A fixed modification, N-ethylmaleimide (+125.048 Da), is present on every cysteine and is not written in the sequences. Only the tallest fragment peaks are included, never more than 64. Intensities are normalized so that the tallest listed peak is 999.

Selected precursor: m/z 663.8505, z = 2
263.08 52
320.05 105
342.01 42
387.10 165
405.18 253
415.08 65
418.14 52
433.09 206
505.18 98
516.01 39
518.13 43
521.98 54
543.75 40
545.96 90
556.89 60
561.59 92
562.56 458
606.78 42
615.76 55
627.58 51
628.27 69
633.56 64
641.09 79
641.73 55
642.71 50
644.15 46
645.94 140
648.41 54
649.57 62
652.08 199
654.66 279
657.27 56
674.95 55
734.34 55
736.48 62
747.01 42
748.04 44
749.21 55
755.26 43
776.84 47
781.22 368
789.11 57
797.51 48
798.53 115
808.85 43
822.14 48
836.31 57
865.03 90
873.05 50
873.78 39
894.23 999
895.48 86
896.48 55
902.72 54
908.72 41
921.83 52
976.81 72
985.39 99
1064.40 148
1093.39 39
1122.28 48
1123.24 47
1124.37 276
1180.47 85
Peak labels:
m/z 418.14: y4
m/z 505.18: y5
m/z 652.08: y6
m/z 781.22: y7
m/z 894.23: y8
m/z 1064.40: y10
m/z 263.08: b2
m/z 320.05: b3
m/z 433.09: b4
m/z 545.96: b5
m/z 822.14: b7
m/z 1093.39: b10
m/z 1180.47: b11
m/z 415.08: b4-H2O
m/z 657.27: b6-H2O
m/z 405.18: a4
m/z 518.13: a5
m/z 654.66: precursor-H2O++
Proposed peptide: FDGIIEFSALSK 0.99
Modifications: none
Precursor mass error: -0.2 ppm
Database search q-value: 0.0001
Residues whose order the peaks leave open: F1-D2, A9-L10

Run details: Proteolytic enzyme: trypsin. MS2 spectra: CID, acquired on Orbitrap Fusion Lumos. MS2 resolution: low (0.5 m/z tolerance).